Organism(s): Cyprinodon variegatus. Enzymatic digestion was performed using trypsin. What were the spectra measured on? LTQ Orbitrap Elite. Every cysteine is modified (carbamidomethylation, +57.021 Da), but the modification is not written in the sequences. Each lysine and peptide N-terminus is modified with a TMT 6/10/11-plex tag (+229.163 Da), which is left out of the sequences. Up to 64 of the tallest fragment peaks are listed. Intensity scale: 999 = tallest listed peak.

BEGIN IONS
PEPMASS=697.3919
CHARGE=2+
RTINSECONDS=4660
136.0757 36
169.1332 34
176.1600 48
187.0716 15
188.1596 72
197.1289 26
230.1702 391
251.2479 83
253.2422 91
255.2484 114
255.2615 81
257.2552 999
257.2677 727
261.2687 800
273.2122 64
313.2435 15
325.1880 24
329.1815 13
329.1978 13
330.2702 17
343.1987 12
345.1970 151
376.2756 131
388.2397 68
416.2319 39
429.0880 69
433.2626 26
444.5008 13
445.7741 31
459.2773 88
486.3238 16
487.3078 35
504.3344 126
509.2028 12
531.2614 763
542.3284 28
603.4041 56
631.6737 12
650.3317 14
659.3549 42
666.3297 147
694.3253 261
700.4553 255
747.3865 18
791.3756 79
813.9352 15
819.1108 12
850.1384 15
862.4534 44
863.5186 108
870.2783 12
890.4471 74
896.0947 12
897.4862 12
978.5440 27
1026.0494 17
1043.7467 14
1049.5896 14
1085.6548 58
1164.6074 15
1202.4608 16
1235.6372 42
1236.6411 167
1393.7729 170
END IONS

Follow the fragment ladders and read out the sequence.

Precursor: m/z 697.3919; charge: 2+; neutral mass: 1392.769 Da.

With water plus a proton (19.018) as the starting point, the y ladder from the C-terminus reads:
y1 376.2756: +357.2578 = K(+229.16)
y2 504.3344: +128.0588 = Q
y3 603.4041: +99.0697 = V
y4 700.4553: +97.0512 = P
y5 863.5186: +163.0633 = Y
y6 978.5440: +115.0254 = D
y7 1049.5896: +71.0456 = A
From the final y ion to the whole peptide (MH+): 344.19 = D with the terminal +229.16

b ions, from the N-terminus, starting at a proton (1.007):
b1 345.1970: +344.1897 = D with the terminal +229.16
b2 416.2319: +71.0349 = A
b3 531.2614: +115.0295 = D
b4 694.3253: +163.0639 = Y
b5 791.3756: +97.0503 = P
b6 890.4471: +99.0715 = V
From the final b ion to the whole peptide (MH+ minus water): 485.32 = a gap (could be K(+229.16) + Q, in either order)

It matches DADYPVQK, which is 1392.765 Da by calculation.

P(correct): 0.99
Matched peaks: 531.2614 b3, 230.1702 whole tag, 694.3253 b4, 700.4553 y4, 1393.7729 parent, 345.1970 b1, 666.3297 a4, 376.2756 y1, 504.3344 y2, 863.5186 y5, 791.3756 b5, 890.4471 b6, 388.2397 a2, 603.4041 y3, 862.4534 a6, 416.2319 b2, 136.0757 immonium Y, 487.3078 y2-NH3, 978.5440 y6, 325.1880 PVQ internal, 486.3238 y2-H2O, 1049.5896 y7